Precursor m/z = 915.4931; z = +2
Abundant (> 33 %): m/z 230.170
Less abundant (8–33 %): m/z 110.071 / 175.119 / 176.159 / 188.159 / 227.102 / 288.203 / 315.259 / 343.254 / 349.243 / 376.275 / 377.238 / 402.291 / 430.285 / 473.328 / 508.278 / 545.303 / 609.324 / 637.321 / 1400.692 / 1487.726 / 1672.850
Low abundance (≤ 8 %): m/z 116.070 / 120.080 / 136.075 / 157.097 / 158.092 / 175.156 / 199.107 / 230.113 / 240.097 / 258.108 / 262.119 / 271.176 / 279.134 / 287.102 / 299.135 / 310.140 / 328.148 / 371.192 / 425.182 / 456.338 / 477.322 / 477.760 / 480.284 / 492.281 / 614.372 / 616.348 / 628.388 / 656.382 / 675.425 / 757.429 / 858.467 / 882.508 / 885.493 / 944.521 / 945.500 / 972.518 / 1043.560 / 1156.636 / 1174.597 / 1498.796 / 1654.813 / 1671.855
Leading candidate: [TMT6plex]-LSPETQSAIEQEIR 0.99
PTMs: a TMT 6/10/11-plex tag on the N-terminus
Calculated monoisotopic mass: 1828.9733 Da
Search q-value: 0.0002
Organism: Homo sapiens
Observed mass: 1828.972 Da
Order not fixed by the main ion series: P3-E4, Q11-E12
Annotation: 158.092: y1-NH3; 175.119: y1; 230.170: tag ion; 271.176: y2-NH3; 288.203: y2; 310.140: internal PET-H2O; 315.259: a1; 328.148: internal PET; 343.254: b1; 371.192: internal IEQ; 402.291: a2; 430.285: b2; 545.303: y4; 628.388: a4; 656.382: b4; 757.429: b5; 858.467: y7; 885.493: b6; 944.521: a7; 945.500: y8; 972.518: b7; 1043.560: b8; 1156.636: b9; 1174.597: y10; 1400.692: y12; 1487.726: y13

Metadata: organism=Homo sapiens. The sample: strain: KKU-213; material: biliary tract cancer cells; extract: whole proteome. Proteolysis: trypsin. MS/MS acquired on Q Exactive.